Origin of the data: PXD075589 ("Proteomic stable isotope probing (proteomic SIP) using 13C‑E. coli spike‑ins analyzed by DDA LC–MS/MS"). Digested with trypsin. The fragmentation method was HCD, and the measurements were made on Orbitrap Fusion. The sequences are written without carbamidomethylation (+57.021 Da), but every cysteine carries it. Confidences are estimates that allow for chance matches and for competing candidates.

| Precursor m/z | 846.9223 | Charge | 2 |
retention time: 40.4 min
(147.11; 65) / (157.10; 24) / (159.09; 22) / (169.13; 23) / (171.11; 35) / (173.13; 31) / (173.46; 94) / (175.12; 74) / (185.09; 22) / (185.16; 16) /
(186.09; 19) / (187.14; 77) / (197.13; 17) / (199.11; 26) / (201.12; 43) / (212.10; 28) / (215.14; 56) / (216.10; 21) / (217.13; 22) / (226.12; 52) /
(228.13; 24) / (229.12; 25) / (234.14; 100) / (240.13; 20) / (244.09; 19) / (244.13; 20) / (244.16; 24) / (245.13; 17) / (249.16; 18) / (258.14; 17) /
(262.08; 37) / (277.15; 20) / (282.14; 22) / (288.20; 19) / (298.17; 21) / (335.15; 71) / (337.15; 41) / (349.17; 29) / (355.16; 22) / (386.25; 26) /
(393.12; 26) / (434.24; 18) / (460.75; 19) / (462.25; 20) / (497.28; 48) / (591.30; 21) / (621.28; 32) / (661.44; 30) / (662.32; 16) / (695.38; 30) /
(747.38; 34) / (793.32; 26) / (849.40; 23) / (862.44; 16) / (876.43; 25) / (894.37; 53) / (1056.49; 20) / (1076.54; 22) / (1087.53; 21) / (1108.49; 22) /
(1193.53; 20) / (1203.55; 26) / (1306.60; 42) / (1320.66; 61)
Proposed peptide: EDKPFTVEGVEIDSK
Confidence: 95%
Molecular formula: C74H117N17O28; Theoretical neutral mass: 1691.8254 Da; Error: +2.7 ppm; Share of listed intensity explained: 20%; Cleavages seen: 9 of 14; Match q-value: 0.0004; Measured neutral mass: 1691.830 Da; Order taken from the database: E1-K3, P4-F5, T6-V7, G9-V10
Interpreted peaks:
(147.11; 65) [y1] / (157.10; 24) [unknown] / (159.09; 22) [unknown] / (169.13; 23) [unknown] / (171.11; 35) [unknown] / (173.13; 31) [unknown] / (173.46; 94) [unknown] / (175.12; 74) [unknown] / (185.09; 22) [unknown] / (185.16; 16) [unknown] /
(186.09; 19) [unknown] / (187.14; 77) [unknown] / (197.13; 17) [unknown] / (199.11; 26) [unknown] / (201.12; 43) [unknown] / (212.10; 28) [unknown] / (215.14; 56) [unknown] / (216.10; 21) [unknown] / (217.13; 22) [unknown] / (226.12; 52) [unknown] /
(228.13; 24) [unknown] / (229.12; 25) [unknown] / (234.14; 100) [y2] / (240.13; 20) [unknown] / (244.09; 19) [unknown] / (244.13; 20) [unknown] / (244.16; 24) [unknown] / (245.13; 17) [unknown] / (249.16; 18) [unknown] / (258.14; 17) [unknown] /
(262.08; 37) [unknown] / (277.15; 20) [unknown] / (282.14; 22) [unknown] / (288.20; 19) [unknown] / (298.17; 21) [unknown] / (335.15; 71) [unknown] / (337.15; 41) [unknown] / (349.17; 29) [y3] / (355.16; 22) [b3-H2O] / (386.25; 26) [unknown] /
(393.12; 26) [unknown] / (434.24; 18) [unknown] / (460.75; 19) [unknown] / (462.25; 20) [y4] / (497.28; 48) [unknown] / (591.30; 21) [y5] / (621.28; 32) [unknown] / (661.44; 30) [unknown] / (662.32; 16) [unknown] / (695.38; 30) [unknown] /
(747.38; 34) [y7] / (793.32; 26) [unknown] / (849.40; 23) [unknown] / (862.44; 16) [unknown] / (876.43; 25) [y8] / (894.37; 53) [unknown] / (1056.49; 20) [unknown] / (1076.54; 22) [y10] / (1087.53; 21) [unknown] / (1108.49; 22) [unknown] /
(1193.53; 20) [unknown] / (1203.55; 26) [unknown] / (1306.60; 42) [unknown] / (1320.66; 61) [y12]